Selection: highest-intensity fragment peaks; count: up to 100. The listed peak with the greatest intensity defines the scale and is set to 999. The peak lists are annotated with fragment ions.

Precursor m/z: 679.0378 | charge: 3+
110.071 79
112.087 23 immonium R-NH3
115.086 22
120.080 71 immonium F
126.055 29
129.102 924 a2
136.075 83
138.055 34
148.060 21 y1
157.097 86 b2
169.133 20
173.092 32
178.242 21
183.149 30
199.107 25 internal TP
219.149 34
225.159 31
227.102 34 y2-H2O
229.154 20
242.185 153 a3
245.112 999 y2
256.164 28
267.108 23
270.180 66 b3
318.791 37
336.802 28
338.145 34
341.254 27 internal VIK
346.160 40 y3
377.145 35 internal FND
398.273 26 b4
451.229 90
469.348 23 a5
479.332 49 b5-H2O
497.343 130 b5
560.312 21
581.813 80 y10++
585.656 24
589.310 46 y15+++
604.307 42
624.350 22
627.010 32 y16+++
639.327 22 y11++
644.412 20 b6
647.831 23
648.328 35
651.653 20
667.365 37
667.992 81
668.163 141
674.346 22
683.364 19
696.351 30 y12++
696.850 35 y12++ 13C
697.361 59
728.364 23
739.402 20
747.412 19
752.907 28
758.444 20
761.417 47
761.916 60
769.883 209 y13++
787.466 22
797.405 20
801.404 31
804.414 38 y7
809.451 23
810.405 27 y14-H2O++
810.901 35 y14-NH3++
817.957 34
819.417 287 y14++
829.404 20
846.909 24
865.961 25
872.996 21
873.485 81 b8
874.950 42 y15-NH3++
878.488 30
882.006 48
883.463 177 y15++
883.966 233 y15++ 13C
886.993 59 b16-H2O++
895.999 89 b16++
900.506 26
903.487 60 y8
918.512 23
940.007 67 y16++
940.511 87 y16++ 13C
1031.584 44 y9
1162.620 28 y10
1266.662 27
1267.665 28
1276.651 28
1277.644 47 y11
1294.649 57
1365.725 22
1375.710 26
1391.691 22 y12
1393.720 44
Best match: GVIKVFNDMKVRKSSTPE
Chance of being right: 0.99
Modified residues: none
Chemical formula: C89H151N25O27S
Mass error: -0.8 ppm
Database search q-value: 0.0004
From protein: Cofilin-1 (CFL1, P23528)
Position in protein: 10-27
Taxon: Homo sapiens

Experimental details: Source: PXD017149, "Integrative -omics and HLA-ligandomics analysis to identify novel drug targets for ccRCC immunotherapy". The sample was taken from Homo sapiens. Sample details: material: tumor tissue; clinical group: clear cell renal cell carcinoma; extract: HLA class II peptides (Tü39 and L243 immunoprecipitation). These peptides were analyzed without prior protease digestion. Setup: LTQ Orbitrap, HCD.